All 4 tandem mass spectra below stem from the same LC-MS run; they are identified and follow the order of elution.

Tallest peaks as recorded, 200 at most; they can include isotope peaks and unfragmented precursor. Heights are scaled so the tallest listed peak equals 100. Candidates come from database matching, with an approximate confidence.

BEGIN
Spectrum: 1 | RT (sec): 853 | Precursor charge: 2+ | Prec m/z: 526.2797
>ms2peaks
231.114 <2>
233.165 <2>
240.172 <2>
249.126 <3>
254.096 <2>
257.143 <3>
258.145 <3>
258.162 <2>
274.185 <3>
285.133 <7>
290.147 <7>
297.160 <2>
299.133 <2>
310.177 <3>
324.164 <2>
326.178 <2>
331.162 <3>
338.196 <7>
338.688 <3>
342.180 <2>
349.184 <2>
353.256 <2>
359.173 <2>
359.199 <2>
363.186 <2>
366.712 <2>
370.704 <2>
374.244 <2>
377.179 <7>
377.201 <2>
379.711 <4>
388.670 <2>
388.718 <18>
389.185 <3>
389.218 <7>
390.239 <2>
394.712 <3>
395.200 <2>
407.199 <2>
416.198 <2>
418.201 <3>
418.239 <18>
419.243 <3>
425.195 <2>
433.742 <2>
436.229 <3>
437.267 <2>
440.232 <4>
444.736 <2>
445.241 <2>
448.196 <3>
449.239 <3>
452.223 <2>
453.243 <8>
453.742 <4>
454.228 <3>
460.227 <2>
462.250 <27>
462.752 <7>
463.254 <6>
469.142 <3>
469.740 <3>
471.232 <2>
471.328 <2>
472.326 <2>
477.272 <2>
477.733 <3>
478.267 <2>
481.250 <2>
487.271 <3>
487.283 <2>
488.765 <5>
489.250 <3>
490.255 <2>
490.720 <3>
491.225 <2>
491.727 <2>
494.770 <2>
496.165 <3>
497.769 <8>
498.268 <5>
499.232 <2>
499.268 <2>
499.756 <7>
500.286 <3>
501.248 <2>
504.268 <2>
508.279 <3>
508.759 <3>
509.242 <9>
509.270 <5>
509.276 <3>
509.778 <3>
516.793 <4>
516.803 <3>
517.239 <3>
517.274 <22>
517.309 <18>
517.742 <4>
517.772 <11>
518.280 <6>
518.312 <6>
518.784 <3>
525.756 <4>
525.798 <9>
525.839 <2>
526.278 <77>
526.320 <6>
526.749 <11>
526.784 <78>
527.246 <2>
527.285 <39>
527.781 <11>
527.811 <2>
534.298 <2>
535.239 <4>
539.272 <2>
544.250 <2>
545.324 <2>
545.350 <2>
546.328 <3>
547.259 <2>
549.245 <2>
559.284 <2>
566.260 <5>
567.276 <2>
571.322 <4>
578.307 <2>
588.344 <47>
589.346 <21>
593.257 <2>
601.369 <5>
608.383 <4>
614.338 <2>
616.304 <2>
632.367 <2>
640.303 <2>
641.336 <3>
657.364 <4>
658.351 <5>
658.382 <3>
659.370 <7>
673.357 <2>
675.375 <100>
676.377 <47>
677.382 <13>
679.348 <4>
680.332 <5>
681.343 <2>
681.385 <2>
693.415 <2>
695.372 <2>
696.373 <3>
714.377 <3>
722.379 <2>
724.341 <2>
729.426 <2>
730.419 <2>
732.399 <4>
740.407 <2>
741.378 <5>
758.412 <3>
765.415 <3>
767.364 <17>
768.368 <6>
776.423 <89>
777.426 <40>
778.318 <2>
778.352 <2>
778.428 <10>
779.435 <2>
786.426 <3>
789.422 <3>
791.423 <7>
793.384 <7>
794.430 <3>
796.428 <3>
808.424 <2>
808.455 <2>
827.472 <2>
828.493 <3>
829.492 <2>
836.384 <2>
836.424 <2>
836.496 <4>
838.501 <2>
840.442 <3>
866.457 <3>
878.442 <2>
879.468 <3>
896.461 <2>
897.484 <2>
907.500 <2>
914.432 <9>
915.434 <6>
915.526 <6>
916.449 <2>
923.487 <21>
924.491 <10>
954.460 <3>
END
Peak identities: y6 = 675.375; y7 = 776.423; parent++ 13C = 526.784; parent++ = 526.278; y6 13C = 676.377; y5 = 588.344; y7 13C = 777.426; parent++ 13C2 = 527.285; y8++ = 462.250; parent-H2O++ = 517.274; y8 = 923.487; y5 13C = 589.346; y4 = 517.309; y7++ = 388.718; y3 = 418.239; y6 13C2 = 677.382; parent-H2O++ 13C = 517.772; y8 13C = 924.491; y7 13C2 = 778.428; y9++ = 497.769; y8-H2O++ = 453.243; y8++ 13C = 462.752; y7++ 13C = 389.218; b4 = 377.179; y6++ = 338.196; y2 = 290.147; y8++ 13C2 = 463.254; y6-NH3 = 658.351; y9-H2O++ = 488.765; y9++ 13C = 498.268; y7-H2O++ = 379.711; y5-NH3 = 571.322; y6-H2O = 657.364; y8-H2O++ 13C = 453.742; SAV internal = 258.145; y9-NH3++ = 489.250; b6-H2O = 517.239; y7-H2O = 758.412; y4-NH3 = 500.286; y3 13C = 419.243; y7 13C3 = 779.435; a4 = 349.184; b4-H2O = 359.173; b7-H2O = 616.304
Peptide call: GAFTSAVKDR
Confidence in the match: 0.99
Not ruled out: none in contention

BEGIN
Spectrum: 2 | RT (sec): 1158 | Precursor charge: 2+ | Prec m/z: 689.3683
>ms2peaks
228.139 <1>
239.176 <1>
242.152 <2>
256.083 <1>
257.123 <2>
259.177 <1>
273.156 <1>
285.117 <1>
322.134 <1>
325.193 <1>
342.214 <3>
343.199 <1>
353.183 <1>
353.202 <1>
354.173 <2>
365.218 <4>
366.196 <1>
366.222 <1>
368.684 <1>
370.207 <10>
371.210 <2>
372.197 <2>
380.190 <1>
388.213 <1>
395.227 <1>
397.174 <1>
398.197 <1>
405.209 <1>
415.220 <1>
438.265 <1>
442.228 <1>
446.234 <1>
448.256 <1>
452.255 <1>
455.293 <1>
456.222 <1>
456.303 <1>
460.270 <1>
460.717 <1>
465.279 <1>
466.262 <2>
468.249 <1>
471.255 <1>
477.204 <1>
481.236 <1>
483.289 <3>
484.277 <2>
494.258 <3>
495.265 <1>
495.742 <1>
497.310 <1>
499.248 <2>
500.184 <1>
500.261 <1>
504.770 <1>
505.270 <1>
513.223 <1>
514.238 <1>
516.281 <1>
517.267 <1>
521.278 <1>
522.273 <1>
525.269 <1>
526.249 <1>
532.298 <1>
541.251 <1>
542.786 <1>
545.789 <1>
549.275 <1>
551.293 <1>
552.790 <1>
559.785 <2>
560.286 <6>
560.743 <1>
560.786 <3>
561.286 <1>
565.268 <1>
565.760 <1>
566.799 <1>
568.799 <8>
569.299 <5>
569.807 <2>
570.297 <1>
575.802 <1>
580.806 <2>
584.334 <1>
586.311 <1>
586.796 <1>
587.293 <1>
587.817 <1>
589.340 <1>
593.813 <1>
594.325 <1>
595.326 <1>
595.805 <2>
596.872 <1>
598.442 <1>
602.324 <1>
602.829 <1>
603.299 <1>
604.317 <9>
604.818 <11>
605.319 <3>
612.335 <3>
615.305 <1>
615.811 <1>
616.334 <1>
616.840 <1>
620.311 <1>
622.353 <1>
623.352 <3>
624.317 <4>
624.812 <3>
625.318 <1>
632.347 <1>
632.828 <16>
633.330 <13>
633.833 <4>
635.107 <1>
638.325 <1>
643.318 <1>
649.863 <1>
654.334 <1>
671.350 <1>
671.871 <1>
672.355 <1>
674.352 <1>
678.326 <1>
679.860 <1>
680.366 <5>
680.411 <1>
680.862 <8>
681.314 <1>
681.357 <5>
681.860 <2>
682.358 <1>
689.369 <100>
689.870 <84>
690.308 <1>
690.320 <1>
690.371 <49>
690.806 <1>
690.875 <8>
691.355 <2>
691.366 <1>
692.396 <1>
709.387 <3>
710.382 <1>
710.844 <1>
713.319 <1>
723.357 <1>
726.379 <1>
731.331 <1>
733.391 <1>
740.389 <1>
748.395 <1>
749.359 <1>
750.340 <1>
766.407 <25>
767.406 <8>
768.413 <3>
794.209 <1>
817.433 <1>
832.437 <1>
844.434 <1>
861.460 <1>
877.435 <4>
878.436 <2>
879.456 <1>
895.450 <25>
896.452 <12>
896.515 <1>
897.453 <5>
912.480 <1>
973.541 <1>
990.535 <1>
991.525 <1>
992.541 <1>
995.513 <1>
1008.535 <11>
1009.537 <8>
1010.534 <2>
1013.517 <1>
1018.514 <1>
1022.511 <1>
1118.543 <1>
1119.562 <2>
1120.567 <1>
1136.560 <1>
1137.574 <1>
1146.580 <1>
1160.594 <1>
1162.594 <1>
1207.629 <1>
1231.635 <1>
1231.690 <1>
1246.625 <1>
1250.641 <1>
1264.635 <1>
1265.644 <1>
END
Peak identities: parent++ = 689.369; parent++ 13C = 689.870; parent++ 13C2 = 690.371; y8 = 895.450; y7 = 766.407; y12++ = 632.828; y12++ 13C = 633.330; y8 13C = 896.452; y11++ 13C = 604.818; y9 = 1008.535; b4 = 370.207; y11++ = 604.317; parent-NH3++ = 680.862; y10++ = 568.799; y7 13C = 767.406; y9 13C = 1009.537; parent++ 13C3 = 690.875; y10-NH3++ = 560.286; parent-H2O++ = 680.366; y10++ 13C = 569.299; y8 13C2 = 897.453; y12++ 13C2 = 633.833; y3 = 365.218; y8-H2O = 877.435; y12-NH3++ = 624.317; y6 = 709.387; y7 13C2 = 768.413; a4 = 342.214; y10-NH3++ 13C = 560.786; b5 = 483.289; y4 = 494.258; b6 = 612.335; y11++ 13C2 = 605.319; b11++ = 580.806; y10-NH3 = 1119.562; b3 = 242.152; GAQ internal = 257.123; y8-H2O 13C = 878.436; b4 13C = 371.210; b5-NH3 = 466.262; y11-NH3++ = 595.805; y9 13C2 = 1010.534; a5 = 455.293; b10 = 1013.517; y11 = 1207.629; y10-NH3++ 13C2 = 561.286; y5 = 622.353; b11 = 1160.594; y3 13C = 366.222; b10-H2O = 995.513; y4 13C = 495.265; y7-H2O = 748.395; y10-NH3 13C = 1120.567; b5-H2O = 465.279; a6 = 584.334; y9++ 13C = 505.270; GSK internal = 273.156; y9++ = 504.770; b6-H2O = 594.325; b12 = 1231.635; b4-NH3 = 353.183; AQLE internal = 442.228
Peptide call: LGAQLEGSKEFAK
Confidence in the match: 0.90
Not ruled out: IGAQLEGSKEFAK - 0.05

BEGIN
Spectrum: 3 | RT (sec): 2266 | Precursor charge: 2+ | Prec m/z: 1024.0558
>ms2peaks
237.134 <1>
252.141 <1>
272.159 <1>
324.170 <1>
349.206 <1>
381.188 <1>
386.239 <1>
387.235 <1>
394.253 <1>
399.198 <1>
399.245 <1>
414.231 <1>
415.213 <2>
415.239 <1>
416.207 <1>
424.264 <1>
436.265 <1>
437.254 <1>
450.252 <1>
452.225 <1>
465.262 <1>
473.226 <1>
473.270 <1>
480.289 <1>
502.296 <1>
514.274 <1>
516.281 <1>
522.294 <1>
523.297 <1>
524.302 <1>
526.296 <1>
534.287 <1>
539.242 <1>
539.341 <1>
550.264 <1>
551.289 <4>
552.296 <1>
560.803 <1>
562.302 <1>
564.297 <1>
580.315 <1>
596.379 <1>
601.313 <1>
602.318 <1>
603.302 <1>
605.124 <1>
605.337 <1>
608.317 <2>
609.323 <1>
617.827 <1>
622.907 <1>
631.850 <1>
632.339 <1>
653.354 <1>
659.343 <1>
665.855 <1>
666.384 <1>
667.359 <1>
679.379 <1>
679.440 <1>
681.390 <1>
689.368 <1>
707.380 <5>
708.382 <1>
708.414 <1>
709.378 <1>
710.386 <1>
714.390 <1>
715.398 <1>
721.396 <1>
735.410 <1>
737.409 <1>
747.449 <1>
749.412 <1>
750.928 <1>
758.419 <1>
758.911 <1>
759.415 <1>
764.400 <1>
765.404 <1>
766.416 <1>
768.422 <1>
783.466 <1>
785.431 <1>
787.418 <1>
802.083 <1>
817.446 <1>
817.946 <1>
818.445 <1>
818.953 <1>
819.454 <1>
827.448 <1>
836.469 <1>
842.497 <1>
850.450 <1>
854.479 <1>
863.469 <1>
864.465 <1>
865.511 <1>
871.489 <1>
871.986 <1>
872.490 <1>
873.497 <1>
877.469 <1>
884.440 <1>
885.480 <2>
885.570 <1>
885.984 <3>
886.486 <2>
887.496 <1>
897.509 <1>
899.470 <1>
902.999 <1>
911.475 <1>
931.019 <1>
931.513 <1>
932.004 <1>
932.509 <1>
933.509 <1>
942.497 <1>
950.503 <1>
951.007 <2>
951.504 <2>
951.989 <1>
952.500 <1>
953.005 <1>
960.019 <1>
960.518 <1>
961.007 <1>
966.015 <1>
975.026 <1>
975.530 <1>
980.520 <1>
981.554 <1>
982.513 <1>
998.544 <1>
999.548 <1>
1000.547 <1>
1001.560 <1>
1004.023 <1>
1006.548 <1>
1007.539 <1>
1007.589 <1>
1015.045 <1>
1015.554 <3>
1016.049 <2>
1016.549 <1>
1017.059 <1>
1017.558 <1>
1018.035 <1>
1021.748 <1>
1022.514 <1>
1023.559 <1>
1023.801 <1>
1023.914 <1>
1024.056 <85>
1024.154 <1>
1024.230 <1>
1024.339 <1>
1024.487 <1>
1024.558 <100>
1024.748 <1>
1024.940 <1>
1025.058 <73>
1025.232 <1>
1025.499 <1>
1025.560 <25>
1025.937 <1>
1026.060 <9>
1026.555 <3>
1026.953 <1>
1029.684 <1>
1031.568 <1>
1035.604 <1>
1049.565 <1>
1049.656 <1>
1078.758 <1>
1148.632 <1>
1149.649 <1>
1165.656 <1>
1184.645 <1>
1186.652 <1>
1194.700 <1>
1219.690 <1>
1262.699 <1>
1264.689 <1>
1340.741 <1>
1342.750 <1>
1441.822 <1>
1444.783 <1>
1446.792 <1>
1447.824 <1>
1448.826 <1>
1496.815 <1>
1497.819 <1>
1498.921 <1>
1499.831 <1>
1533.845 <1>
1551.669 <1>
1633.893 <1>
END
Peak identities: parent++ = 1024.056; b8 = 707.380; b6 = 551.289; parent-NH3++ = 1015.554; b19++ 13C = 885.984; b20++ = 951.007; parent-NH3++ 13C = 1016.049; y3 = 415.213; b7 = 608.317; b19++ = 885.480; b20++ 13C = 951.504; b19++ 13C2 = 886.486; y16++ = 817.446; b6 13C = 552.296; b8 13C = 708.382; parent-NH3++ 13C2 = 1016.549; y16++ 13C2 = 818.445; y16++ 13C = 817.946; y8 = 899.470; y13 = 1340.741; parent-H2O++ = 1015.045; b10 = 863.469; y5 = 601.313; b15++ = 667.359; b14++ = 631.850; b7 13C = 609.323; y9-H2O = 980.520; parent-NH3++ 13C3 = 1017.059; y7 = 785.431; b5 = 414.231; b12-H2O = 1031.568; ALS internal = 272.159; y16 = 1633.893; b17-NH3++ 13C = 759.415; y19++ = 931.019; a6 = 523.297; y20-NH3++ = 966.015; y6 = 714.390; y9 13C = 999.548; b17-H2O++ = 758.419; y11 = 1184.645; y6 13C = 715.398; y9 = 998.544; VH internal = 237.134; b12-H2O++ = 516.281; b12 = 1049.565; b17-NH3++ = 758.911; y16++ 13C3 = 818.953; a5 = 386.239; y5 13C = 602.318; y7-NH3 = 768.422; b16 = 1446.792; y4 = 514.274; b8-H2O = 689.368; b9 = 764.400; b20-NH3++ = 942.497; b13 = 1148.632; b14 = 1262.699; b11 = 950.503; y9 13C2 = 1000.547; y15 = 1496.815; b17 = 1533.845
Peptide call: VSGGLHGVGVSVVNALSVHMK
Confidence in the match: 0.99
Not ruled out: none in contention

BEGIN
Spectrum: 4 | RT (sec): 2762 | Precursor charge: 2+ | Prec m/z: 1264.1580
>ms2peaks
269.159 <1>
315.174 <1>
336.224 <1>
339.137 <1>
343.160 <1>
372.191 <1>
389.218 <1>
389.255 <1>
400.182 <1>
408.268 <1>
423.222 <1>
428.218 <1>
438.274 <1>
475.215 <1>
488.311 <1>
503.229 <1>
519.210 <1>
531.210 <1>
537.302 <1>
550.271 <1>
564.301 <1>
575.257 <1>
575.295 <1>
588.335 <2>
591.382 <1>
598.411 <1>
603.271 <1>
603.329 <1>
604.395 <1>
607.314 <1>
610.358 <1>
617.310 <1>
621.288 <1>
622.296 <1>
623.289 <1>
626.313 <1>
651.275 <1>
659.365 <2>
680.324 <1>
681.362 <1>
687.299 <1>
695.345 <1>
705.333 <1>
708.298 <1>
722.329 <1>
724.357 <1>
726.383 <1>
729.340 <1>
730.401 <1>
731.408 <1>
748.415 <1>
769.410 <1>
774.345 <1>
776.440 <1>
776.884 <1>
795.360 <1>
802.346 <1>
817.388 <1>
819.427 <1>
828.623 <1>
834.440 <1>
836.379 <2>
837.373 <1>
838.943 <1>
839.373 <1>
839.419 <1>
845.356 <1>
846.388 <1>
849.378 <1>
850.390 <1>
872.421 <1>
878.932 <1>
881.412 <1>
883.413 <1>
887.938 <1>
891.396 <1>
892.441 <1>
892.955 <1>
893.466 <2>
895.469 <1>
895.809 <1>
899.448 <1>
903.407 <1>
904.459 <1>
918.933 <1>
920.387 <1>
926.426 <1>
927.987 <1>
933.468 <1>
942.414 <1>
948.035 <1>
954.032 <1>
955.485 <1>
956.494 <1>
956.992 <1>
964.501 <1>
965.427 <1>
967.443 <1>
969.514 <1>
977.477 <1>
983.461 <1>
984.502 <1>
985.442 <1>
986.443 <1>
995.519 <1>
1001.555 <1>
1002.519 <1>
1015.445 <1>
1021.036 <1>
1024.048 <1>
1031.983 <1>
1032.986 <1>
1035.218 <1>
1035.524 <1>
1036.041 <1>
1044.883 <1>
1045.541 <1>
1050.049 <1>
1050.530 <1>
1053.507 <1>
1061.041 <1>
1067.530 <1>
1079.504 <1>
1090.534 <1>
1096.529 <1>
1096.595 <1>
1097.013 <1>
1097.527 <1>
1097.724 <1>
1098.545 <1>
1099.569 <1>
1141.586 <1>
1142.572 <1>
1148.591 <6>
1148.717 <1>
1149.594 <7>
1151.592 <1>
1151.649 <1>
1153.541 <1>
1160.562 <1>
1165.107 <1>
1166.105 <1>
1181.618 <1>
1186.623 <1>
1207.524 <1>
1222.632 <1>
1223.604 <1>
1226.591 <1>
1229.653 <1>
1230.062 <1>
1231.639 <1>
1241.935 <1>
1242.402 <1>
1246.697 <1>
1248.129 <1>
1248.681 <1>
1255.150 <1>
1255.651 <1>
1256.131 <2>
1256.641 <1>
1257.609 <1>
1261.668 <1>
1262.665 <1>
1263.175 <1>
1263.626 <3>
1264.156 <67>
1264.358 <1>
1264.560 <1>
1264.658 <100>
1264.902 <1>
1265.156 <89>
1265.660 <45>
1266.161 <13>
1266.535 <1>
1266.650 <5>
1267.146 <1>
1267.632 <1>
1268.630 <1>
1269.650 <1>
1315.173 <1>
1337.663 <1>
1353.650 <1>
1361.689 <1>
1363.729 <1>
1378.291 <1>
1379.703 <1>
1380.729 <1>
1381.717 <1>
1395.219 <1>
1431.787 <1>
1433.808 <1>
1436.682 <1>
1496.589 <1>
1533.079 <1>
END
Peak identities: parent++ 13C = 1264.658; parent++ 13C2 = 1265.156; parent++ = 1264.156; parent++ 13C3 = 1265.660; y12 13C = 1149.594; y12 = 1148.591; y6 = 588.335; b8 = 836.379; y9 = 893.466; y7 = 659.365; parent-H2O++ 13C = 1255.651; b13 = 1379.703; y19++ = 954.032; b10-NH3 = 1079.504; b9 = 983.461; parent-H2O++ = 1255.150; b10 = 1096.529; b11 = 1153.541; b13-H2O = 1361.689; y10 = 964.501; y8 = 730.401; b6 = 621.288; y13 = 1261.668; GLDG internal = 343.160; b10 13C = 1097.527; y13 13C = 1262.665; y8 13C = 731.408; y15 = 1431.787; b9-H2O = 965.427; b7 = 722.329; y23++ = 1165.107; b6-H2O = 603.271
Peptide call: TPTSSFTNFLGLIPSAYAAGLDGVK
Confidence in the match: 0.98
Not ruled out: none in contention

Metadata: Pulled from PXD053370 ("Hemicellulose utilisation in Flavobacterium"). Sample origin: Flavobacterium sp. F52. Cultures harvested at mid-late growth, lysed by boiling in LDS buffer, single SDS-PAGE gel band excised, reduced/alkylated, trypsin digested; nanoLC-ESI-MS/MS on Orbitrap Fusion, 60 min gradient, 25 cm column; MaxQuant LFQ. Sample details: material: whole cells; medium: minimal A medium with glucose. Peptides were produced with trypsin as the protease. Acquisition instrument: Orbitrap Fusion.